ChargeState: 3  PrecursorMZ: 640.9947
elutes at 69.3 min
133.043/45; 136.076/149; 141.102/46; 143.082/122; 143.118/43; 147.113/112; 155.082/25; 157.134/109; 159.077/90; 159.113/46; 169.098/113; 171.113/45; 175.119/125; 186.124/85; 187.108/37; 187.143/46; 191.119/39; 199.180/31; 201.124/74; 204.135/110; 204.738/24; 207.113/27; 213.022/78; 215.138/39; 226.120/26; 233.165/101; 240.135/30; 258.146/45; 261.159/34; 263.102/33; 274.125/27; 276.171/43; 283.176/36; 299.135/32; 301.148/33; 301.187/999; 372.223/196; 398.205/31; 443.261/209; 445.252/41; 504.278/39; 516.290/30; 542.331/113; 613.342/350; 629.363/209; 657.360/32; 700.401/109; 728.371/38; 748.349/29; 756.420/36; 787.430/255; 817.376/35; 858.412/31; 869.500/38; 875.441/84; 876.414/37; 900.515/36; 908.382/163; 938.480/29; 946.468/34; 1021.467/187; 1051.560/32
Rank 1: FKIDEDC(cam)LLSASVAAPGK
Confidence: almost certain, 99%
Molecular formula: C84H137N21O28S
Theoretical neutral mass: 1919.9663 Da
Error: -2.1 ppm
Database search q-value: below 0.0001
Neutral mass: 1919.962 Da
Residues whose order the peaks leave open: F1-K2, I3-D4, E5-D6
Peak annotations: y1 = 147.113, y2 = 204.135, y3 = 301.187, y4 = 372.223, y5 = 443.261, y6 = 542.331, y7 = 629.363, y8 = 700.401, y9 = 787.430, y10 = 900.515, b2 = 276.171, b4 = 504.278, b6 = 748.349, b7 = 908.382, b8 = 1021.467, y2-NH3 = 187.108, y3-H2O = 283.176, b3-H2O^2 = 186.124, internal-AP-CO = 141.102, internal-AA = 143.082, internal-VA-CO = 143.118, internal-PG = 155.082, internal-SA = 159.077, internal-AP = 169.098, internal-VA = 171.113, internal-LS = 201.124, internal-APG = 226.120, internal-AAP = 240.135, internal-ASV = 258.146, internal-C(cam)L = 274.125, imm. C(cam) = 133.043

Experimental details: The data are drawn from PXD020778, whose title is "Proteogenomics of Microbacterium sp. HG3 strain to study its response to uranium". Derived from Microbacterium sp. The sample: strain: HG3. Cleaved with trypsin. Note that the instrument was Q Exactive HF.